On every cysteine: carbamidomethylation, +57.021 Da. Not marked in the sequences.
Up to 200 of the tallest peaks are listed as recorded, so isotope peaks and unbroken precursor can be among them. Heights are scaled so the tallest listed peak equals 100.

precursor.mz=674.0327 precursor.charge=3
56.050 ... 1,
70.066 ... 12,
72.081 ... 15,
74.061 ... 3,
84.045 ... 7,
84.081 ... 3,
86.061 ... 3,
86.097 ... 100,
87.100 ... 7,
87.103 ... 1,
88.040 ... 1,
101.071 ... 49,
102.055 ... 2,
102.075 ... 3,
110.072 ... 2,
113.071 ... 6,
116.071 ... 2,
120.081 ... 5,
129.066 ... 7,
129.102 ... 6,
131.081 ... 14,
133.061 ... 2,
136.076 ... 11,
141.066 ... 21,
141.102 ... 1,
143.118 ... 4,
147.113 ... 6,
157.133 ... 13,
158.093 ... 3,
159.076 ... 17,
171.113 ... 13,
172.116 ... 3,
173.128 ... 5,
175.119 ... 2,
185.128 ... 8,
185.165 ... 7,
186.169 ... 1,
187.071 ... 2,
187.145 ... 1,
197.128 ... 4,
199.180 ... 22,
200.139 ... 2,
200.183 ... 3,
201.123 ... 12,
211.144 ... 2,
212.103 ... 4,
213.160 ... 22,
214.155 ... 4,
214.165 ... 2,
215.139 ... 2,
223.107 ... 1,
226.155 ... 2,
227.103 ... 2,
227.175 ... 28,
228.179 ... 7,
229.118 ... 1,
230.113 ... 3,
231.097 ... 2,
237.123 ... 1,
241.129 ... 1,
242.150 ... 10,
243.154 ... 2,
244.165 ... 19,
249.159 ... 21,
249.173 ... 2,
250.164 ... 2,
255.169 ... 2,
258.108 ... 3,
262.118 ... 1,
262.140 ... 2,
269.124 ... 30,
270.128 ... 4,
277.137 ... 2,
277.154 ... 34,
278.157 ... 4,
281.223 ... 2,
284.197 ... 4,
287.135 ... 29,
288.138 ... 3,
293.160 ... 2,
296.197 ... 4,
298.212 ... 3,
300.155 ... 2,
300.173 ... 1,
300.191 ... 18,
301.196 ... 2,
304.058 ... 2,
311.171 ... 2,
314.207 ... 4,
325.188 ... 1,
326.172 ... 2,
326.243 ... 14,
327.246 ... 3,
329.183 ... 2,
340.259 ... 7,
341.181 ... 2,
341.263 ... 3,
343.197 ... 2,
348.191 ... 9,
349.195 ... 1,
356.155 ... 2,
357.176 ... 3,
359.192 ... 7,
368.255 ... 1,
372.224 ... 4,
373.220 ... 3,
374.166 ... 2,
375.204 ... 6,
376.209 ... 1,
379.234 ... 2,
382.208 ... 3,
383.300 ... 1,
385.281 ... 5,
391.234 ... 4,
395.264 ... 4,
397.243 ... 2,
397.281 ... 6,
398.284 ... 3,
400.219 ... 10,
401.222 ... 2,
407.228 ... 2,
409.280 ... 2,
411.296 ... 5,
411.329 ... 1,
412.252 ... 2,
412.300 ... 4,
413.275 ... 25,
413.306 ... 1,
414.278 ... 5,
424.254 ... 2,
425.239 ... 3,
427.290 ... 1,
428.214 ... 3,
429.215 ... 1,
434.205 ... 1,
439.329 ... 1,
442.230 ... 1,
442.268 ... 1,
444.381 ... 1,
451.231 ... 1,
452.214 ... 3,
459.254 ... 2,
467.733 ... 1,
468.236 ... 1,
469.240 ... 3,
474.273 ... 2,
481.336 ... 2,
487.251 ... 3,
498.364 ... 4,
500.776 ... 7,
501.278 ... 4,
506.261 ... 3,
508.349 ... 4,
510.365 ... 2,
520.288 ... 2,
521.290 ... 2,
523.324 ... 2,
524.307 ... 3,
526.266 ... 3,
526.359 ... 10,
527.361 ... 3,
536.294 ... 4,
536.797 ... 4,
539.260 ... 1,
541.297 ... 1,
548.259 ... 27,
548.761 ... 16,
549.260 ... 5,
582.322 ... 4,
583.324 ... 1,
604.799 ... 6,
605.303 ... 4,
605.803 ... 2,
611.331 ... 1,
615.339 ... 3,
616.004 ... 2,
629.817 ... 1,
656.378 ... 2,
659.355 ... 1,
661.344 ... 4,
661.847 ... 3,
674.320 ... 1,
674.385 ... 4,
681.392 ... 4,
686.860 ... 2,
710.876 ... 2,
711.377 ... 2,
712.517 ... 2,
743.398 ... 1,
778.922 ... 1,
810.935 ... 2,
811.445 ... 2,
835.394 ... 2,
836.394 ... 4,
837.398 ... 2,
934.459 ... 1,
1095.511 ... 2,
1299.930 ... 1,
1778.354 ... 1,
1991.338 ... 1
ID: GTQLSLVILPEEEHVMPK
Estimated confidence: confident
Competing matches: none in contention
Modifications: none
Formula: C90H150N22O28S
Error: +2.6 ppm
Cleavages seen: 13 of 17
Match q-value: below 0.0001
Measured neutral mass: 2019.076 Da
Fragment ions:
imm L/I: 86.097
imm Q: 101.071
b3-H2O: 269.124
b3: 287.135
y9 2+: 548.259
internal LSLV: 413.275
b2-H2O: 141.066
y2: 244.165
internal SLV: 300.191
b2: 159.076
y9 2+ iso1: 548.761
imm V: 72.081
internal LVI: 326.243
a2: 131.081
imm P: 70.066
b4: 400.219
imm L/I iso1: 87.100
imm E-H2O: 84.045
y1-H2O: 129.102
y3: 375.204
y1: 147.113
y10 2+: 604.799
internal LSLV iso1: 414.278
y9 2+ iso2: 549.260
y11 2+: 661.344
b6-H2O: 582.322
b3-H2O iso1: 270.128
a4: 372.224
b7-H2O: 681.392
y10 2+ iso1: 605.303
internal LSL-H2O: 296.197
internal LSL: 314.207
b5: 487.251
y1 2+: 74.061
imm K-NH3: 84.081
b5-H2O: 469.240
y11 2+ iso1: 661.847
b3 iso1: 288.138
b4-H2O: 382.208
internal LVI iso1: 327.246
imm Q iso1: 102.075
y10 2+ iso2: 605.803
y9: 1095.511
y12 2+: 710.876
y12 2+ iso1: 711.377
y4: 474.273
internal QLS-H2O: 311.171
y2-H2O: 226.155
internal QLS: 329.183
internal TQL: 343.197
internal SLV iso1: 301.196
imm E: 102.055
b4 iso1: 401.222
a5: 459.254
y14 2+: 810.935
imm H: 110.072
b6-H2O iso1: 583.324
internal LVIL: 439.329
y9-H2O 2+: 539.260
y3 iso1: 376.209
internal QLSL: 442.268
y5: 611.331
internal TQL-H2O: 325.188
Probably co-isolated: LLIAVGEEFPTR (2+), giving y1 175.119, b2 227.175, b3 340.259, y3 373.220, b4 411.296, b5 510.365, y4 520.288, y7 835.394, y8 934.459

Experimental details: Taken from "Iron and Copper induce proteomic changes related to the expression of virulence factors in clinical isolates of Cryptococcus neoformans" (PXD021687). The biological material was derived from Cryptococcus neoformans VNI. The peptides come from proteins digested with trypsin. Run on Q Exactive HF.